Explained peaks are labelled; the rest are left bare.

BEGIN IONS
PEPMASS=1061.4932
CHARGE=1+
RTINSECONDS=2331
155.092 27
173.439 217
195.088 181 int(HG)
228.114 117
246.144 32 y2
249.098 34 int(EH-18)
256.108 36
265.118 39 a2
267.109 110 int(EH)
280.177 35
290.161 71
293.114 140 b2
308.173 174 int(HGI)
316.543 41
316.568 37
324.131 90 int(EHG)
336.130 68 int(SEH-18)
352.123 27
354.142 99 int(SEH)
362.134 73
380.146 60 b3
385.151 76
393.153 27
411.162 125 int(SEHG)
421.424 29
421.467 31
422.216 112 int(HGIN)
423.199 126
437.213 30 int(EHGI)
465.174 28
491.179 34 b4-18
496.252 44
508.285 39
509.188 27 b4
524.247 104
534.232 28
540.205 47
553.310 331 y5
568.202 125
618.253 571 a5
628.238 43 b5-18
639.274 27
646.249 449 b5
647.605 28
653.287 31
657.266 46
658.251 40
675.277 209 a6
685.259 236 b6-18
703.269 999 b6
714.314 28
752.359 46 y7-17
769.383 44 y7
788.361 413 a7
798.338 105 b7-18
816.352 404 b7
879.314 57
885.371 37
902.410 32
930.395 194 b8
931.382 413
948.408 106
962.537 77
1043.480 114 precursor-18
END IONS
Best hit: YESEHGINI (prob. 99%)
Mass error: +3.2 ppm
Explained intensity: 71%
Backbone bonds with an ion: 7 of 8
Neutral mass: 1060.486 Da

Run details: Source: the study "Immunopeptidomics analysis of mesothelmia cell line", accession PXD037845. The sample analysed here came from Homo sapiens. HLA class I immunopeptidome of a patient-derived epithelioid mesothelioma cell line, explored to find candidate tumor antigens (cancer testis antigens, endogenous retrovirus-derived and modified peptides) for vaccines. HLA-I peptides were immunoprecipitated from one cell line and fractionated into 10 pooled RP-HPLC fractions, each analysed by LC-MS/MS. Which protease was used? None; the peptides were measured undigested. Analysis was carried out on Orbitrap Fusion.